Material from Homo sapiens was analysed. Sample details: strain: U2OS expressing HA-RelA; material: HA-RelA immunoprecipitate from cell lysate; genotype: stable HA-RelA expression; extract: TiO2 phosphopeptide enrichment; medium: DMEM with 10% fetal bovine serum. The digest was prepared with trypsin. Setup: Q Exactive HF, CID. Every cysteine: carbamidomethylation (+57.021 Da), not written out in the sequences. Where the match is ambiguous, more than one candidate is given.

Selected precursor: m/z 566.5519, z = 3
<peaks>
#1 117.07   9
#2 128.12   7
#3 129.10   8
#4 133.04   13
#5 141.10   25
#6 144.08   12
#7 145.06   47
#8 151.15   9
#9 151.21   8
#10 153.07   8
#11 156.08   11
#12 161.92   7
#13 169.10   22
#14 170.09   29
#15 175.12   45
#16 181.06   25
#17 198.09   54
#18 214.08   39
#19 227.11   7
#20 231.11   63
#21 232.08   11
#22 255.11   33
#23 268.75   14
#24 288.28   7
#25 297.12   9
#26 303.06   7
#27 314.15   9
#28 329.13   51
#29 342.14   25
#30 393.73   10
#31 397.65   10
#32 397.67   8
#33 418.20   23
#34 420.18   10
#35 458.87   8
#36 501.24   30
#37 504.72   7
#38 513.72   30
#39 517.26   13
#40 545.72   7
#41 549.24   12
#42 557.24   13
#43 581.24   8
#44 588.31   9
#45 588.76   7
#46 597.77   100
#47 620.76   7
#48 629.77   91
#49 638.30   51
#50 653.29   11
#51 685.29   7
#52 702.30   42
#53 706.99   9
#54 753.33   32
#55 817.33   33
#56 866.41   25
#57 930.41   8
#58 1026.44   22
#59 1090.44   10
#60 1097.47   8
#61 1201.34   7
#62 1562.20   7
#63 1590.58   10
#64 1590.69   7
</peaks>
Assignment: SGS[Phospho]QPACLDHM[Oxidation]QDR
Match probability: 80%
Lower-ranked matches: S[Phospho]GSQPACLDHM[Oxidation]QDR [10%]; SGS[Phospho]QPACLDH[Oxidation]MQDR [10%]
Protein match: Breast cancer anti-estrogen resistance protein 3 (BCAR3, O75815)
Organism: Homo sapiens
Neutral mass: 1696.634 Da
Identified fragments for the first candidate: y1 +R 175.12, y3 +QD 418.20, y5 +HM[Oxidation] 702.30, y6 +D 817.33, y7 +L 930.41, y8 +C 1090.44, y8²⁺ 545.72, y9²⁺ +A 581.24, y10²⁺ +P 629.77, b2 +SG 145.06, y4-CH4SO 501.24, y5-CH4SO 638.30, y6-CH4SO 753.33, y7-CH4SO 866.41, y8-CH4SO 1026.44, y8-CH4SO²⁺ 513.72, y9-CH4SO²⁺ 549.24, y10-CH4SO²⁺ 597.77, y10-H2O²⁺ 620.76, y11-NH3²⁺ 685.29, b3-H3PO4 214.08, b4-H3PO4 342.14, a2 117.07, int. PAC 329.13, int. PACLD 557.24, C(cam) immonium 133.04